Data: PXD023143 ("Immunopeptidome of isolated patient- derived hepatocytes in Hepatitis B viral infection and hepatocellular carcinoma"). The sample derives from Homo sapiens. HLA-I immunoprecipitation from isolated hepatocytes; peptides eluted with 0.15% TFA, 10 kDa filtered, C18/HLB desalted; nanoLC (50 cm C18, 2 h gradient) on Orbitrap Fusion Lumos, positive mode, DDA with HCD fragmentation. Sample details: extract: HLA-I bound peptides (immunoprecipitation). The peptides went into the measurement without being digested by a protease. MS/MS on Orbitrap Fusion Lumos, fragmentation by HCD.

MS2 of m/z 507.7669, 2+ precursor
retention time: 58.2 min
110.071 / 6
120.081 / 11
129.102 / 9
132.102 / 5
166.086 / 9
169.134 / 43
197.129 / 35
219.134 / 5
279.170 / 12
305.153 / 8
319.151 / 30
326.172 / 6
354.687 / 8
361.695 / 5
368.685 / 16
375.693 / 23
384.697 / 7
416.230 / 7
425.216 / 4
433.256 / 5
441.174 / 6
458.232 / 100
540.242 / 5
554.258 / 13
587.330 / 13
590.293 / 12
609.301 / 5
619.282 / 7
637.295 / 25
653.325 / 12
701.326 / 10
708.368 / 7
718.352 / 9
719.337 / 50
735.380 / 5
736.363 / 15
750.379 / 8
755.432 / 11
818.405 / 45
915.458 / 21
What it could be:
1) VPVESSHLF (confidence 0.99)
Modifications: none | Error: +1.0 ppm | Cleavages seen: 7 of 8 | Source protein: Arylacetamide deacetylase (AADAC, P22760) | Position in protein: 270-278
Peak labels:
y1 166.086
y2 279.170
y3 416.230
y5 590.293
y6 719.337
y7 818.405
y8 915.458
y8^2 458.232
b2 197.129
b7 736.363
b7^2 368.685
y6-18 701.326
b7-18 718.352
a2 169.134
a7 708.368
int(PVE) 326.172
int(SSHL) 425.216
int(ESSH) 441.174
int(PVESSH) 637.295
H immonium 110.071
F immonium 120.081